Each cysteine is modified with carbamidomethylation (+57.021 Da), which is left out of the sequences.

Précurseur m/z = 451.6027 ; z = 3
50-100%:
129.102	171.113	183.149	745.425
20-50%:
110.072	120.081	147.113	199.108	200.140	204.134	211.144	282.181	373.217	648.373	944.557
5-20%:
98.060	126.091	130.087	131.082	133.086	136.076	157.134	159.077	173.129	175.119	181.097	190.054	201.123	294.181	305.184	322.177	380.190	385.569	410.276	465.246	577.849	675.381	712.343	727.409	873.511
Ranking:
1. PTPIAKPPVFTGK [99%]
Formula: C65H105N15O16 | Calculated mass: 1351.7864 Da | Mass error: -0.1 ppm | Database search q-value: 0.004 | Species: Mus musculus | Termini: one end was not made by the enzyme | Order taken from the database: P1-T2, P3-I4, A5-K6, P8-F10
Fragment ions: 147.113 (y1+) | 204.134 (y2+) | 305.184 (y3+) | 648.373 (y6+) | 745.425 (y7+) | 373.217 (y7++) | 944.557 (y9+) | 577.849 (y11++) | 385.569 (y11+++) | 199.108 (b2+) | 129.102 (y1-H2O+) | 130.087 (y1-NH3+) | 727.409 (y7-H2O+) | 181.097 (b2-H2O+) | 171.113 (a2+) | 131.082 (internal TG-CO) | 159.077 (internal TG) | 183.149 (internal PI-CO) | 200.140 (internal AK) | 211.144 (internal PI) | 282.181 (internal PIA) | 294.181 (internal PPV) | 410.276 (internal PIAK) | 120.081 (F immonium)

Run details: The sample was prepared from Mus musculus. Experimental condition: strain: B16F10; material: cells; genotype: stable expression of TurboID-MFN2; extract: streptavidin pull-down of biotinylated proteins. The protease used was trypsin. Measured on Q Exactive (HCD).